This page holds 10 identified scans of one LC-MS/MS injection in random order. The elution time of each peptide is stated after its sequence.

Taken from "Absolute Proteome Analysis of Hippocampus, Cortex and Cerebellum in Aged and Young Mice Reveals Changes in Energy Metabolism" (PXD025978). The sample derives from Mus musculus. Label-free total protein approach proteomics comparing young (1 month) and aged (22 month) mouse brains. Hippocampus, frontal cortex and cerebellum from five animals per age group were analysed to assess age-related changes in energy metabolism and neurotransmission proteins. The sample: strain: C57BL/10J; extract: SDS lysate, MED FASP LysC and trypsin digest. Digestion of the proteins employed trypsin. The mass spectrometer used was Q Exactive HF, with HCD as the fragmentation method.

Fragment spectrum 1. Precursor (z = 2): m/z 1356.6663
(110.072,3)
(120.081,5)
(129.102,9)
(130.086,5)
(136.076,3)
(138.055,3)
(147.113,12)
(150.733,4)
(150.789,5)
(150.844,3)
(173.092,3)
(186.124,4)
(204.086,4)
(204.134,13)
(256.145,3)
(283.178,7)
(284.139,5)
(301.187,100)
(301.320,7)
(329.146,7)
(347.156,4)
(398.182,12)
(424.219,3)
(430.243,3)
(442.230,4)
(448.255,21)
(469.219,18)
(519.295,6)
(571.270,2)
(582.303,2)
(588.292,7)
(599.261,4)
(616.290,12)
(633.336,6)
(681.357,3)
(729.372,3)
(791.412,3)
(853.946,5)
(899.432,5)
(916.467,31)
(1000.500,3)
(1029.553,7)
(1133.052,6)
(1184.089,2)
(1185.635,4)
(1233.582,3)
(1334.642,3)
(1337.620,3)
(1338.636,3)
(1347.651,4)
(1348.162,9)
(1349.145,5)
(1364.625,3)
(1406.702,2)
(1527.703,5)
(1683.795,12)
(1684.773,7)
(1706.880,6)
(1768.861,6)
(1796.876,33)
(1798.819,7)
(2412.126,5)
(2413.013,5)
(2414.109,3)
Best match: TSASIGSLCADARMYGVLPWNAFPGK
Confidence: 0.99
Assignments: y1+ (147.113), y2+ (204.134), y3+ (301.187), y4+ (448.255), y5+ (519.295), y6+ (633.336), y8+ (916.467), y9+ (1029.553), y11+ (1185.635), y15+ (1706.880), y15++ (853.946), b4+ (347.156), b13+ (1233.582), b14+ (1364.625), b15+ (1527.703), b17+ (1683.795), b18+ (1796.876), b22++ (1133.052), b23+ (2412.126), y1-H2O+ (129.102), y1-NH3+ (130.086), y2-H2O+ (186.124), y3-H2O+ (283.178), y4-H2O+ (430.243), y8-NH3+ (899.432), b4-H2O+ (329.146), b5-H2O+ (442.230), a18+ (1768.861), precursor-H2O++ (1347.651), precursor-NH3++ (1348.162), internal-PW-CO (256.145), internal-PW (284.139), internal-PWN (398.182), internal-PWNA (469.219), internal-PWNAF (616.290), imm(F) (120.081), imm(Y) (136.076)
Retention time: 104.7 min

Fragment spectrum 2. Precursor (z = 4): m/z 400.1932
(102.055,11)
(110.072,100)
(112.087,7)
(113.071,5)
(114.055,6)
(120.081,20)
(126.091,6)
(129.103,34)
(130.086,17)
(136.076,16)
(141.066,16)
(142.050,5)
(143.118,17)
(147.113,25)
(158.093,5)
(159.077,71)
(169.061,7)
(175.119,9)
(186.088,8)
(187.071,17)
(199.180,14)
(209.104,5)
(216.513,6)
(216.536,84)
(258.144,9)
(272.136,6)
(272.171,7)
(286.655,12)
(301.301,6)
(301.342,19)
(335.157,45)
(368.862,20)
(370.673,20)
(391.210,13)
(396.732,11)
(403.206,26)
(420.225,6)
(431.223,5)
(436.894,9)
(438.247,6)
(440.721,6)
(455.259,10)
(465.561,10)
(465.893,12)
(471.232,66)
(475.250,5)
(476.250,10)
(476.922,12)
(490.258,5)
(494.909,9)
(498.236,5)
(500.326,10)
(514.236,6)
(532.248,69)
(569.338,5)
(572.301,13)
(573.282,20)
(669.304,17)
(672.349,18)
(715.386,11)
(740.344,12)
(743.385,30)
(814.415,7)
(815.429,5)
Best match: DACLREAVAHENNR
Confidence: 0.99
Assignments: y1+ (175.119), y3+ (403.206), y4+ (532.248), y5+ (669.304), y5++ (335.157), y6+ (740.344), y6++ (370.673), y11+++ (436.894), y12+++ (471.232), y13+++ (494.909), b2+ (187.071), y1-NH3+ (158.093), y2-NH3+ (272.136), y4-H2O+ (514.236), b2-H2O+ (169.061), a2+ (159.077), internal-AH (209.104), imm(E) (102.055), imm(H) (110.072), imm(R-NH3) (112.087)
Retention time: 27.3 min

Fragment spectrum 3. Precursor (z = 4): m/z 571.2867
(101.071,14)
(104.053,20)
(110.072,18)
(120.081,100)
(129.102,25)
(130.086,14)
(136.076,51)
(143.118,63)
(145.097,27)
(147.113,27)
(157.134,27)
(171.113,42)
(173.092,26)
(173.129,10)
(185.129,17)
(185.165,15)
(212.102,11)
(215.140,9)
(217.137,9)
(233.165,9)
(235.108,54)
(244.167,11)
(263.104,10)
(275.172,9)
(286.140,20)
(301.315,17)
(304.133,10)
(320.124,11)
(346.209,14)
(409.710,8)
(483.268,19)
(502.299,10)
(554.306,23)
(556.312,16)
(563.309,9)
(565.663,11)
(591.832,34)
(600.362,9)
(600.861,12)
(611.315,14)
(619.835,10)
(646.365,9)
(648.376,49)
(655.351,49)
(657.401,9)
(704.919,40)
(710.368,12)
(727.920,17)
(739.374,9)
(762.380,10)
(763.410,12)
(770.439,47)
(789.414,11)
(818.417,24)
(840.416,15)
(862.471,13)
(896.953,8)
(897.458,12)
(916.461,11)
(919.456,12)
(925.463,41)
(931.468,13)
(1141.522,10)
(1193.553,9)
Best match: VADFGLSRLMTGDTYTAHAGAK
Confidence: 0.99
Assignments: y1+ (147.113), y3+ (275.172), y4+ (346.209), y5+ (483.268), y6+ (554.306), y7+ (655.351), y8+ (818.417), y8++ (409.710), y9+ (919.456), y16++ (840.416), y17++ (896.953), y18++ (925.463), b2+ (171.113), b3+ (286.140), y1-H2O+ (129.102), y1-NH3+ (130.086), y18-H2O++ (916.461), a2+ (143.118), internal-TA-CO (145.097), internal-TA (173.092), internal-DF-CO (235.108), internal-DF (263.104), internal-DFG (320.124), imm(M) (104.053), imm(H) (110.072), imm(F) (120.081), imm(Y) (136.076), y17++ 13C (897.458)
Retention time: 79.2 min

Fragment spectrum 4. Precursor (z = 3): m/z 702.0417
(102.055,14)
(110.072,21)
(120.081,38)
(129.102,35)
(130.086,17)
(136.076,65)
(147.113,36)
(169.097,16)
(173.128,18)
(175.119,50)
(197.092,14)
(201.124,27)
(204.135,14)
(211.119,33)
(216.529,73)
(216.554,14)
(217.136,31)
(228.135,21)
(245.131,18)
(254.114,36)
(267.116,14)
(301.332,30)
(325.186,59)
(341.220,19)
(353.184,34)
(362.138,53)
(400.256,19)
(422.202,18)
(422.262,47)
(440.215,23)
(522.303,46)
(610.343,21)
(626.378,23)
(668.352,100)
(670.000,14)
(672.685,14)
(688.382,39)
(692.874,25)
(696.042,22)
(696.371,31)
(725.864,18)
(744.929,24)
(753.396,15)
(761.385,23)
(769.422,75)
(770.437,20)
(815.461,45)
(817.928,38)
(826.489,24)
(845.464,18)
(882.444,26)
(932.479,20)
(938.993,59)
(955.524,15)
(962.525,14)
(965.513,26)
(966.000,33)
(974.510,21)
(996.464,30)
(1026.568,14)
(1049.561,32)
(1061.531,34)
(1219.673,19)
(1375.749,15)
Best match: ARLELADYEAESLARLQR
Confidence: 0.99
Assignments: y1+ (175.119), y7++ (422.262), y9++ (522.303), y11++ (668.352), y12++ (725.864), y13++ (761.385), y14++ (817.928), y15++ (882.444), y16++ (938.993), b7+ (769.422), b8+ (932.479), b9+ (1061.531), b17++ (965.513), y5-NH3+ (626.378), y7-NH3+ (826.489), y8-NH3+ (955.524), y9-NH3+ (1026.568), b2-NH3+ (211.119), precursor-H2O+++ (696.042), precursor-NH3+++ (696.371), internal-SL-CO (173.128), internal-SL (201.124), imm(E) (102.055), imm(Y) (136.076)
Retention time: 76.9 min

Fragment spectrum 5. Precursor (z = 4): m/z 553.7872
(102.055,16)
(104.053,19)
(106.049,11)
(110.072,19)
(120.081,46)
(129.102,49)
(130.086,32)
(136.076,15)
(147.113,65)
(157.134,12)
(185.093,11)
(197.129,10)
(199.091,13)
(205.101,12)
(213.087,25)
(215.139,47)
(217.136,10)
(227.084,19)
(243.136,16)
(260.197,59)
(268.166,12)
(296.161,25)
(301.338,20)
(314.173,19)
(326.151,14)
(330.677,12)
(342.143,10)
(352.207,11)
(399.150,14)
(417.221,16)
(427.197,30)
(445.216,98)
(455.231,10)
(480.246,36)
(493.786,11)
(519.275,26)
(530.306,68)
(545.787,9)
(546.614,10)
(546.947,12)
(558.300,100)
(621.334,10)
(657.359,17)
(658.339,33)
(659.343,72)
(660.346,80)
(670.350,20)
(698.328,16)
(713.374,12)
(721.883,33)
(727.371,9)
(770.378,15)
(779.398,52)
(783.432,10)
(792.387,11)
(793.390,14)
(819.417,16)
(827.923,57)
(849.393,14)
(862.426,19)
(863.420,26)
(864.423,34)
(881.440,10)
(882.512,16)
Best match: RNSSLPDENNVARLQEELK
Confidence: 0.99
Assignments: y1+ (147.113), y2+ (260.197), y8++ (493.786), y11++ (657.359), y12++ (721.883), y13++ (779.398), y14++ (827.923), b4+ (445.216), b5+ (558.300), b7+ (770.378), y1-H2O+ (129.102), y1-NH3+ (130.086), y12-NH3++ (713.374), y14-NH3++ (819.417), a4+ (417.221), a5+ (530.306), imm(E) (102.055)
Retention time: 60.5 min

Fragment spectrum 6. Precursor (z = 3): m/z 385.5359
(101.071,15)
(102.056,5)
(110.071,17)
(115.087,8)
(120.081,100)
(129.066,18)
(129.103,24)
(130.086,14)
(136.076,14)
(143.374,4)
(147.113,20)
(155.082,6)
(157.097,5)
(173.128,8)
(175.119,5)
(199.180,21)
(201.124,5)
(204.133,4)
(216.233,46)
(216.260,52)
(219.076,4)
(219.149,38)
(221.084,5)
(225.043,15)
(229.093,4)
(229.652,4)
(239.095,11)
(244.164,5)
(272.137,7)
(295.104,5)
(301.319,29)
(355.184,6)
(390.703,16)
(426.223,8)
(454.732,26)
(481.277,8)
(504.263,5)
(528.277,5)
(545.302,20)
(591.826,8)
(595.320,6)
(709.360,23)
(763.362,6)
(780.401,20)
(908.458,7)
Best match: FVGAANYREK
Confidence: 0.99
Assignments: y1+ (147.113), y4+ (595.320), y5+ (709.360), y5++ (355.184), y6+ (780.401), y6++ (390.703), y7++ (426.223), y8+ (908.458), y8++ (454.732), y9++ (504.263), y1-H2O+ (129.103), y1-NH3+ (130.086), a2+ (219.149), internal-GA-CO (101.071), internal-GA (129.066), internal-VG (157.097), imm(E) (102.056), imm(F) (120.081), imm(Y) (136.076)
Retention time: 25.0 min

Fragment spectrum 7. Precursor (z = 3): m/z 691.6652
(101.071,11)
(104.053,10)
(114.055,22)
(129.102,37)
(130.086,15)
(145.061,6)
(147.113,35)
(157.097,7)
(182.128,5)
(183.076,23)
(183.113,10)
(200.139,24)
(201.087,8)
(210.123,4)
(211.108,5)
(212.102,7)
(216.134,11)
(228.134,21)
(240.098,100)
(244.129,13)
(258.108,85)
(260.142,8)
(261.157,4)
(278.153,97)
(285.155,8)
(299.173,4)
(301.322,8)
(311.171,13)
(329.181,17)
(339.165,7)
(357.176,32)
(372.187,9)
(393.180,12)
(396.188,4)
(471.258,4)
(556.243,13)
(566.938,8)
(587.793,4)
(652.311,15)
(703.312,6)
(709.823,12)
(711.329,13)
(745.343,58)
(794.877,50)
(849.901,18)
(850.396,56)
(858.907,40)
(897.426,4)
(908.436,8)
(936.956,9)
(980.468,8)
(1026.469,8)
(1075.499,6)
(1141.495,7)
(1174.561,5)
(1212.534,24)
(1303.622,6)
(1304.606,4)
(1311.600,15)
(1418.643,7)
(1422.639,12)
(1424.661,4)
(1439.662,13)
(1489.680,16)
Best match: [+42.0106]-ASGVQVADEVCRIFYDMK
Confidence: 0.99
Assignments: y1+ (147.113), y2+ (278.153), y3+ (393.180), y4+ (556.243), y5+ (703.312), y8+ (1075.499), y9++ (587.793), y10+ (1303.622), y10++ (652.311), y11+ (1418.643), y11++ (709.823), y12+ (1489.680), y12++ (745.343), y13++ (794.877), y14++ (858.907), y15++ (908.436), y16++ (936.956), y17++ (980.468), b1+ (114.055), b2+ (201.087), b3+ (258.108), b4+ (357.176), y1-H2O+ (129.102), y1-NH3+ (130.086), y2-H2O+ (260.142), y14-H2O++ (849.901), y14-NH3++ (850.396), b2-H2O+ (183.076), b3-H2O+ (240.098), b4-H2O+ (339.165), a4+ (329.181), internal-SG (145.061), internal-GV (157.097), internal-VQ-CO (200.139), internal-VQ (228.134), internal-SGV (244.129), internal-GVQ (285.155), internal-QVA (299.173), internal-SGVQ (372.187), imm(Q) (101.071), imm(M) (104.053)
Retention time: 105.9 min

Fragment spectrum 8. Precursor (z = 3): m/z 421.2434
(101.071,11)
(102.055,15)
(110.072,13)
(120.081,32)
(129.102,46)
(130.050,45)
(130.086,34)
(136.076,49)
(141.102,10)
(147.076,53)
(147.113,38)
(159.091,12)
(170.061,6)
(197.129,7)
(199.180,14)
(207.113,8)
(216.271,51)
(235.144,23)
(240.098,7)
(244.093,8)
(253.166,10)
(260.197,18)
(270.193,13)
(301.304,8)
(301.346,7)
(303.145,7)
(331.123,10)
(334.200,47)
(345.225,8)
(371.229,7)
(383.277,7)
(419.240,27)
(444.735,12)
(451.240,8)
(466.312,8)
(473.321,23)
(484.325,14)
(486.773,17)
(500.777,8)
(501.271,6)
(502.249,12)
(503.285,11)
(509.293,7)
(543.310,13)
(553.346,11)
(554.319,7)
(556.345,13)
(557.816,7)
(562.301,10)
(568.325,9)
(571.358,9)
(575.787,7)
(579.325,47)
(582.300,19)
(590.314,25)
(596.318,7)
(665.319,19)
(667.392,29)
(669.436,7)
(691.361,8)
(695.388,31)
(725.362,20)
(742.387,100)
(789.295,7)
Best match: LRLTSTSNELK
Confidence: 0.99
Assignments: y1+ (147.113), y2+ (260.197), y4+ (503.285), y5+ (590.314), y6+ (691.361), b2+ (270.193), b3+ (383.277), b4+ (484.325), b5+ (571.358), y1-H2O+ (129.102), y1-NH3+ (130.086), y3-H2O+ (371.229), b2-NH3+ (253.166), b4-H2O+ (466.312), b5-H2O+ (553.346), imm(E) (102.055)
Retention time: 36.7 min

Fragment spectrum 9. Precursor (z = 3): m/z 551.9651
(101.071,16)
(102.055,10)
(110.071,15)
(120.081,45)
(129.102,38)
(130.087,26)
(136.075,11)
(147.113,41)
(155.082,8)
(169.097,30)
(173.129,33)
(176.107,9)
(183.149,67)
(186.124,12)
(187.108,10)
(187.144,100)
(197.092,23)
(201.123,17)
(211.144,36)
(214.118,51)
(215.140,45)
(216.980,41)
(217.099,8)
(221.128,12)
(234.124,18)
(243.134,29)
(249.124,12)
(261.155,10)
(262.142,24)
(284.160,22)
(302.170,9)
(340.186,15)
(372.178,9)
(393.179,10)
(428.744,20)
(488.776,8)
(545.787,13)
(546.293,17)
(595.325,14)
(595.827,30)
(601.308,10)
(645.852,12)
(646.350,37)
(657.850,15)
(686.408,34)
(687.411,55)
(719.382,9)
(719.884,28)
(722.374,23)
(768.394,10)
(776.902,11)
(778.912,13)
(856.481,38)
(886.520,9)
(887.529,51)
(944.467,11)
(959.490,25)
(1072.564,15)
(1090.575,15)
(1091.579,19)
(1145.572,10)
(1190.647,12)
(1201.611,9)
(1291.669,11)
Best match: PLELELCPGRWVGGK
Confidence: 0.99
Assignments: y1+ (147.113), y3+ (261.155), y8+ (856.481), y8++ (428.744), y9+ (959.490), y10+ (1072.564), y11+ (1201.611), y11++ (601.308), y12++ (657.850), y13++ (722.374), y14++ (778.912), b2+ (211.144), b3+ (340.186), y1-H2O+ (129.102), y1-NH3+ (130.087), y2-H2O+ (186.124), y2-NH3+ (187.108), b10-H2O+ (1090.575), b10-H2O++ (545.787), a2+ (183.149), internal-VGG (214.118), internal-ELE (372.178), imm(E) (102.055), b10-H2O++ 13C (546.293), b10-H2O+ 13C (1091.579)
Retention time: 90.8 min

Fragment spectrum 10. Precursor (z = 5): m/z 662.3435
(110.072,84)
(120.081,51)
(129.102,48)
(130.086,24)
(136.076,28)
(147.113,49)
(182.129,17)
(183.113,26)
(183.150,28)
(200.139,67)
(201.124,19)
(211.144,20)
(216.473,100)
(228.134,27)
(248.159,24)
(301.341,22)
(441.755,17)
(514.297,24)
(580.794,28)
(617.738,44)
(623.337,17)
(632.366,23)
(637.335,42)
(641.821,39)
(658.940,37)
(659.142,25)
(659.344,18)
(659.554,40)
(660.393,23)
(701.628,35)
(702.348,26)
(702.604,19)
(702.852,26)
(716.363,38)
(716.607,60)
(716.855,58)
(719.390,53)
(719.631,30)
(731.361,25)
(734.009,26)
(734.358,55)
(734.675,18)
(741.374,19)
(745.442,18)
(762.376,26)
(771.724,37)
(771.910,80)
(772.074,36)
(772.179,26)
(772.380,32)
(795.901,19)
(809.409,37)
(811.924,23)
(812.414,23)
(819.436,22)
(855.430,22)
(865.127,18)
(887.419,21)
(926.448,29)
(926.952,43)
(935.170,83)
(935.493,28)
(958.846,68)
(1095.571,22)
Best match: QRRDFLGEASIMGQFDHPNIIHLEGVVTK
Confidence: 0.99
Assignments: y1+ (147.113), y2+ (248.159), y6+ (632.366), y7+ (745.442), y8++ (441.755), y12++ (660.393), y22+++ (812.414), b10++ (580.794), b11++ (637.335), b12++ (702.852), b13++ (731.361), b16++ (926.448), b19+++ (734.009), b20+++ (771.724), b21+++ (809.409), y1-H2O+ (129.102), y1-NH3+ (130.086), precursor-NH3^5 (658.940), imm(H) (110.072), imm(F) (120.081), precursor-NH3^5 13C (659.142), precursor-NH3^5 13C2 (659.344), b16++ 13C (926.952)
Retention time: 94.4 min